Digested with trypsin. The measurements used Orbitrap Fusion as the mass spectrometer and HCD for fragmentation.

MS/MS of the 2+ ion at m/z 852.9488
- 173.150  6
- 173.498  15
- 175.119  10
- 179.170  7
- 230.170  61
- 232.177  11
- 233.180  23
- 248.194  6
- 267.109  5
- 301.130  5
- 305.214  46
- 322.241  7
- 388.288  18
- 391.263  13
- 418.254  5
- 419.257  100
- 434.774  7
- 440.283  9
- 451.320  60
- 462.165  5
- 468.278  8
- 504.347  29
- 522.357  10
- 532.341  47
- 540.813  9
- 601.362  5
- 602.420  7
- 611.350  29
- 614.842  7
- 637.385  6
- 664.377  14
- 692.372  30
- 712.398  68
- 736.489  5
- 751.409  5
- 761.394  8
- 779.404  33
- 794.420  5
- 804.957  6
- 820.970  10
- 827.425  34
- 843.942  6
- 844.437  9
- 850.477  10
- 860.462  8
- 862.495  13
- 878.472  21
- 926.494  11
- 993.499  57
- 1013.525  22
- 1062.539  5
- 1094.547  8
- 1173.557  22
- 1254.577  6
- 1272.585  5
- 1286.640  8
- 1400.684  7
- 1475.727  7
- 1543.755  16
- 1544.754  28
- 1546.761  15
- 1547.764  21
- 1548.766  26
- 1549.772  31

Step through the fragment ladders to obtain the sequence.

At charge 2+, a precursor m/z of 852.9488 gives a neutral mass of 1703.883 Da.

y ions read from the C-terminal end; the starting point is water plus a proton (19.018):
y1 451.320: +432.302 = K(+304.21)
y2 611.350: +160.030 = C(+57.02)
y3 712.398: +101.048 = T
y4 827.425: +115.027 = D
y5 926.494: +99.069 = V
y6 1013.525: +87.031 = S
y7 1173.557: +160.032 = C(+57.02)
y8 1286.640: +113.083 = L/I
Last y ion to MH+: 418.25 = N with the terminal +304.21

From the N-terminus, the b series, with one proton (1.007) as its origin:
b1 419.257: +418.250 = N with the terminal +304.21
b2 532.341: +113.084 = L/I
b3 692.372: +160.031 = C(+57.02)
b4 779.404: +87.032 = S
b5 878.472: +99.068 = V
b6 993.499: +115.027 = D
b7 1094.547: +101.048 = T
b8 1254.577: +160.030 = C(+57.02)
Subtract the last b ion from the whole peptide (MH+, less water): 432.30 = K(+304.21)

With a calculated mass of 1703.883 Da, [TMTpro]-NIC[Carbamidomethyl]SVDTC[Carbamidomethyl]K[TMTpro] is the matched peptide. The steps do not tell L from I, so the letters chosen there are not shown by the ladders.

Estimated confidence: 0.99
Peak identities: 419.257 b1, 712.398 y3, 451.320 y1, 993.499 b6, 532.341 b2, 305.214 cleaved tag, 827.425 y4, 779.404 b4, 692.372 b3, 504.347 a2, 611.350 y2, 1013.525 y6, 1173.557 y7, 878.472 b5, 664.377 a3, 391.263 a1, 926.494 y5, 850.477 a5, 844.437 precursor-NH3++, 860.462 b5-H2O, 761.394 b4-H2O, 1286.640 y8, 1094.547 b7, 1254.577 b8, 843.942 precursor-H2O++, 751.409 a4, 462.165 internal C[Carbamidomethyl]SVD